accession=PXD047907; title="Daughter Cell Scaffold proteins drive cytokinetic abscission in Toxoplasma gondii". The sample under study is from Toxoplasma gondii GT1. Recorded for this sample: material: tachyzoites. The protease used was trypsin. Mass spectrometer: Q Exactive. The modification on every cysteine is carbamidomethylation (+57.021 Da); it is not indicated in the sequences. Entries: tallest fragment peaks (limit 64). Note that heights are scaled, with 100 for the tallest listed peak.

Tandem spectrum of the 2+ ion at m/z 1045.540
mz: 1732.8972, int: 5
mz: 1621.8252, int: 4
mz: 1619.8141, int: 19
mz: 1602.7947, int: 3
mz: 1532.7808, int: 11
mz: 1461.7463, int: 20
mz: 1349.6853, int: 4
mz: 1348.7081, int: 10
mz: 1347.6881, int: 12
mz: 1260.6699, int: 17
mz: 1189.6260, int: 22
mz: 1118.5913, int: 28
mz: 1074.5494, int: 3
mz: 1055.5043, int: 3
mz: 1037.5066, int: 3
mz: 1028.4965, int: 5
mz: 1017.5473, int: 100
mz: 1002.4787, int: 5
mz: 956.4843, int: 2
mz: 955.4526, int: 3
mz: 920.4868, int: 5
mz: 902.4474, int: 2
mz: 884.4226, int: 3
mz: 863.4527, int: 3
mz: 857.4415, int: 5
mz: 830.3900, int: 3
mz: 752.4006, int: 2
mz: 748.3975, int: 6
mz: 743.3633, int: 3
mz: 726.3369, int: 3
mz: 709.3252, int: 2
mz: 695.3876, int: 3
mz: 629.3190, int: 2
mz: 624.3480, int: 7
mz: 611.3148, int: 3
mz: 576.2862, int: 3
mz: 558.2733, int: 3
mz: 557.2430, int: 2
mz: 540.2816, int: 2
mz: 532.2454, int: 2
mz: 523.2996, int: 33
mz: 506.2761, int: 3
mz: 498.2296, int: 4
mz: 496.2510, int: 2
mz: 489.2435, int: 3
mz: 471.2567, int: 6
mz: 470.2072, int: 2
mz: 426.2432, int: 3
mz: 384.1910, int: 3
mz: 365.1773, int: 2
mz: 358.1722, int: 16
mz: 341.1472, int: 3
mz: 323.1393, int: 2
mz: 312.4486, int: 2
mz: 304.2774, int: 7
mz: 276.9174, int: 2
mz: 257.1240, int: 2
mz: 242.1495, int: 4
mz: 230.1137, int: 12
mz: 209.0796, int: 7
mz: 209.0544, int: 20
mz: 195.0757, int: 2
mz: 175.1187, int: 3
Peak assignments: 175.1187 -> y1 +R | 426.2432 -> y4 +PGP | 523.2996 -> y5 +P | 624.3480 -> y6 +T | 695.3876 -> y7 +A | 920.4868 -> y10 +GPA | 1017.5473 -> y11 +P | 1118.5913 -> y12 +T | 1189.6260 -> y13 +A | 1260.6699 -> y14 +A | 1347.6881 -> y15 +S | 1461.7463 -> y16 +N | 1532.7808 -> y17 +A | 1619.8141 -> y18 +S | 1732.8972 -> y19 +L | 230.1137 -> b2 +TQ | 358.1722 -> b3 +Q | 471.2567 -> b4 +L | 629.3190 -> b6 +SA | 743.3633 -> b7 +N | 830.3900 -> b8 +S | 506.2761 -> y5-NH3 | 1602.7947 -> y18-NH3 | 341.1472 -> b3-NH3 | 540.2816 -> b5-H2O | 611.3148 -> b6-H2O | 726.3369 -> b7-NH3 | 955.4526 -> b10-NH3 | 1055.5043 -> b11-H2O | 242.1495 -> internal QL | 257.1240 -> internal QQ
Candidate sequences: {"TQQLSANSAATPGPAATPPGPR": "almost certain, 99%"}
Theoretical neutral mass: 2089.0552 Da; Explained intensity: 74%; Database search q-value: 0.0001; Protein: MIF4G domain-containing protein (TGGT1_254940, S7W271); Position in protein: 1291-1312; Organism: Toxoplasma gondii; Residues whose order the peaks leave open: T1-Q2, G13-A15, P19-P21